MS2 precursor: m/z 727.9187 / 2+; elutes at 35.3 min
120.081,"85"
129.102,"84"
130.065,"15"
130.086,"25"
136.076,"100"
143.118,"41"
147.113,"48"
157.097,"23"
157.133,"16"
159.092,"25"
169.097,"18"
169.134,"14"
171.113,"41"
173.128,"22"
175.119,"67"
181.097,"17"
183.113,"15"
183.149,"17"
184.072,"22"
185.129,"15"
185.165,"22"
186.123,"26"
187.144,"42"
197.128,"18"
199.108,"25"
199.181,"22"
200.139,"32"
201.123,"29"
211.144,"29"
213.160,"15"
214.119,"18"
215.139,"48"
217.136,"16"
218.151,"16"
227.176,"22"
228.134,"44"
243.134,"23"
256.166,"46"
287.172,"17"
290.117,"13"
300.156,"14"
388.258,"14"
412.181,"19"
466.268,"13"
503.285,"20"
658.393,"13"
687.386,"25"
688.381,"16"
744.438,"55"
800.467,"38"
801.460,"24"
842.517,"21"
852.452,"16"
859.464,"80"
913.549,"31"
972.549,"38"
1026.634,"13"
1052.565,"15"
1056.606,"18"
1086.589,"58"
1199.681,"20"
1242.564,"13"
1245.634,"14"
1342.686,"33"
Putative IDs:
* GSGLNLLINNAGIAK - 99%
Mods: none
Chemical formula: C63H111N19O20
Calculated mass: 1453.8253 Da
Precursor mass error: -1.7 ppm
Explained intensity: 21%
Cleavages seen: 7 of 14
Protein match: C-factor-like (LOC415661, A0A8V0ZNM8)
Residues: 260-274
Protein's organism: Gallus gallus
Observed mass: 1453.823 Da
Residues whose order the peaks leave open: G1-N5, N9-A11, G12-I13
Annotation:
| m/z | ion |
|---|---|
| 147.113 | y(1) |
| 218.151 | y(2) |
| 388.258 | y(4) |
| 687.386 | y(7) |
| 800.467 | y(8) |
| 913.549 | y(9) |
| 1026.634 | y(10) |
| 129.102 | y(1)-H2O |
| 130.086 | y(1)-NH3 |
| 200.139 | y(2)-H2O |
| 201.123 | y(2)-NH3 |
| 184.072 | b(3)-H2O |
| 412.181 | b(5)-NH3 |

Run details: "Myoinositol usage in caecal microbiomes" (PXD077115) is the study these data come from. Taxonomy: Gallus gallus. Recorded for this sample: material: enrichment culture cell pellet from caecal digesta; treatment: 13C-labelled myo-inositol, 1 mM; dose: 1 mM; time: 8 hour incubation; medium: anaerobic minimal medium, 39 °C. For digestion, trypsin was used. The peptide ions were fragmented by HCD; the mass spectrometer was Q Exactive HF.